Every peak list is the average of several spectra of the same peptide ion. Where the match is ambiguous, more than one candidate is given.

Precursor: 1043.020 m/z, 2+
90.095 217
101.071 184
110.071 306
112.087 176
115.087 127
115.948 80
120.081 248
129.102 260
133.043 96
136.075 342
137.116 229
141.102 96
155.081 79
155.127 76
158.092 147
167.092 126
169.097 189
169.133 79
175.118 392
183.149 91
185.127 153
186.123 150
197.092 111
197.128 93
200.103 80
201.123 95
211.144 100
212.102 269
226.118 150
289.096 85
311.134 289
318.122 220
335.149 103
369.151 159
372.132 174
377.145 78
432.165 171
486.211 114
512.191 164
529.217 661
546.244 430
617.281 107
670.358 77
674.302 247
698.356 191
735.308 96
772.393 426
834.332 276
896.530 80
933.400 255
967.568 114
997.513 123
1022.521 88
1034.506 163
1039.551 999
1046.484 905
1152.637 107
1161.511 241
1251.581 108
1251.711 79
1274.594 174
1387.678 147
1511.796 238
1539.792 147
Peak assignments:
- y1, 175.118
- y2, 335.149
- y4, 546.244
- y5, 617.281
- y6, 674.302
- y7, 834.332
- y8, 933.400
- y9, 1046.484
- y10, 1161.511
- y11, 1274.594
- y12, 1387.678
- y13 2+, 772.393
- b7, 698.356
- b10, 1039.551
- b11, 1152.637
- b12, 1251.711
- b15, 1539.792
- y1-NH3, 158.092
- y2-NH3, 318.122
- y3-NH3, 432.165
- y4-NH3, 529.217
- b2-NH3, 197.092
- b10-NH3, 1022.521
- a2, 186.123
- a7, 670.358
- a15, 1511.796
- precursor-NH3 2+, 1034.506
- AP-CO internal, 141.102
- AP internal, 169.097
- PN internal, 212.102
- GAP internal, 226.118
- C[+57.0215]GA internal, 289.096
- PNC[+57.0215] internal, 372.132
- Imm-R-NH3, 112.087
- Imm-C(cam), 133.043
Proposed peptide: VNVGGDRLLDIVC[+57.0215]GAPNC[+57.0215]R (confident)
PTMs: carbamidomethylation on C13 and carbamidomethylation on C18
Chemical formula: C85H145N29O28S2
Calculated monoisotopic mass: 2084.0255 Da
Share of listed intensity explained: 66%
Cleavages seen: 12 of 18
Organism: Escherichia coli
Order taken from the database: V1-D6, P16-N17

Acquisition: Sample: Escherichia coli. Peptide fragmentation: HCD.